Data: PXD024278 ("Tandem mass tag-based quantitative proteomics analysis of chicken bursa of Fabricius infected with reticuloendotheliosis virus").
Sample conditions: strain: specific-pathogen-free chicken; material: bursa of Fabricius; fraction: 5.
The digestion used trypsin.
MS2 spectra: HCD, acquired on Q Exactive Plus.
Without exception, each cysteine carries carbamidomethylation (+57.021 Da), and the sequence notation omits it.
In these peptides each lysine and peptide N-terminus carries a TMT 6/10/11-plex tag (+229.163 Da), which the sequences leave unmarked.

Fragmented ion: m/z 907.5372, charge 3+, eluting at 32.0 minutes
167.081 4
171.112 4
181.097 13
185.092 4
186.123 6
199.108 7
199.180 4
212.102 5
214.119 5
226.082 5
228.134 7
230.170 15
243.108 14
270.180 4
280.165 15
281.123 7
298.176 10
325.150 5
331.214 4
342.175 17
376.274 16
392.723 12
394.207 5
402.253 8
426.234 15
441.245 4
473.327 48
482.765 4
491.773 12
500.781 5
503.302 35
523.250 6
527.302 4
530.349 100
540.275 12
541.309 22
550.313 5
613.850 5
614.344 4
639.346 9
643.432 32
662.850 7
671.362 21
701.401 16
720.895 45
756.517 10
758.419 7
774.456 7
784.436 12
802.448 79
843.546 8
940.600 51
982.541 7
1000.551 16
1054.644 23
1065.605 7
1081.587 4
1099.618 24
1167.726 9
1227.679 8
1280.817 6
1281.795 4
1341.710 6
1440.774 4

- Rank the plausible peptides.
  TATPTTPTVQNVLINPSLIGPK [high, 99%]

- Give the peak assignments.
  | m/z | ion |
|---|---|
| 167.081 | int(PS-H2O) |
| 171.112 | int(IG) |
| 181.097 | int(TP-H2O) |
| 185.092 | int(PS) |
| 186.123 | int(NV-CO) |
| 199.108 | int(TP) |
| 212.102 | int(NP) |
| 214.119 | int(NV) |
| 228.134 | int(VQ) |
| 230.170 | intact tag |
| 243.108 | int(QN) |
| 280.165 | int(PTV-H2O) |
| 298.176 | int(PTV) |
| 331.214 | b1 |
| 342.175 | int(VQN) |
| 376.274 | y1 |
| 402.253 | b2 |
| 426.234 | int(PTVQ) |
| 441.245 | int(VQNV) |
| 473.327 | y2 |
| 503.302 | b3 |
| 530.349 | y3 |
| 540.275 | int(PTVQN) |
| 639.346 | int(PTVQNV) |
| 643.432 | y4 |
| 701.401 | b5 |
| 756.517 | y5 |
| 774.456 | a6 |
| 784.436 | b6-H2O |
| 802.448 | b6 |
| 843.546 | y6 |
| 940.600 | y7 |
| 982.541 | b8-H2O |
| 1000.551 | b8 |
| 1054.644 | y8 |
| 1099.618 | b9 |
| 1167.726 | y9 |
| 1227.679 | b10 |
| 1280.817 | y10 |
| 1341.710 | b11 |
| 1440.774 | b12 |

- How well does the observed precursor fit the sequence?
  With a calculated m/z of 907.5369, the error comes to +0.3 ppm.